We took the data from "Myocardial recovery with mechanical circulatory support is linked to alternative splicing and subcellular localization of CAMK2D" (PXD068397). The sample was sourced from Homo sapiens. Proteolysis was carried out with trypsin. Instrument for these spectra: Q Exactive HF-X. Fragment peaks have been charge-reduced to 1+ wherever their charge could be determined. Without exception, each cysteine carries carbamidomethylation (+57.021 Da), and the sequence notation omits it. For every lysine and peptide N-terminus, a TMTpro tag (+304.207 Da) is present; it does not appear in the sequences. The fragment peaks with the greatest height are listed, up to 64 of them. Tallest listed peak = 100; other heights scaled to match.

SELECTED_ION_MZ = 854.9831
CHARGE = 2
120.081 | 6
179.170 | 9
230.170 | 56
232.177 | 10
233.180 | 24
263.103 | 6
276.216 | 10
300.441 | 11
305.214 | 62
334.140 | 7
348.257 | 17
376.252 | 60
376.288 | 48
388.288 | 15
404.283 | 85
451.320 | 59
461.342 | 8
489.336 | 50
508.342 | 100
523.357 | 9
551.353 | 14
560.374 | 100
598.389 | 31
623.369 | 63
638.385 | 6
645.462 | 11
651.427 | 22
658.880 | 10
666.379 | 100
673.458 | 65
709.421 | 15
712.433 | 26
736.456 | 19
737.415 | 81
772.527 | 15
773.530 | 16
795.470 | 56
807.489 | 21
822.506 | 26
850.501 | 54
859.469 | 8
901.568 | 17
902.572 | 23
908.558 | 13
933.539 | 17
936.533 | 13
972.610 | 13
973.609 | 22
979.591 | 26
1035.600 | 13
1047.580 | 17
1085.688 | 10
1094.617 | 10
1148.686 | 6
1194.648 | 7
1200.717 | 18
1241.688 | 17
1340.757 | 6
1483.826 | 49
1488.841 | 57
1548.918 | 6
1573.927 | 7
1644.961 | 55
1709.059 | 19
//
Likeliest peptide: VFDAIM[Oxidation]NFK [confident]
Elemental formula: C67[13C]14H127N13[15N]4O20S | Share of listed intensity explained: 43% | Cleavages seen: 8 of 8 | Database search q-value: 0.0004 | Protein match: Elongation factor 2 (EEF2, P13639) | Precursor neutral mass: 1707.952 Da | Order taken from the database: none
Identified fragments:
m/z 120.081: immonium F
m/z 305.214: intact tag
m/z 334.140: int FDA
m/z 376.288: a1
m/z 404.283: b1
m/z 451.320: y1
m/z 523.357: a2
m/z 551.353: b2
m/z 598.389: y2
m/z 638.385: a3
m/z 666.379: b3
m/z 709.421: a4
m/z 712.433: y3
m/z 737.415: b4
m/z 795.470: y4-CH4SO
m/z 822.506: a5
m/z 850.501: b5
m/z 859.469: y4
m/z 908.558: y5-CH4SO
m/z 933.539: b6-CH4SO
m/z 979.591: y6-CH4SO
m/z 1047.580: b7-CH4SO
m/z 1094.617: y7-CH4SO
m/z 1194.648: b8-CH4SO
m/z 1241.688: y8-CH4SO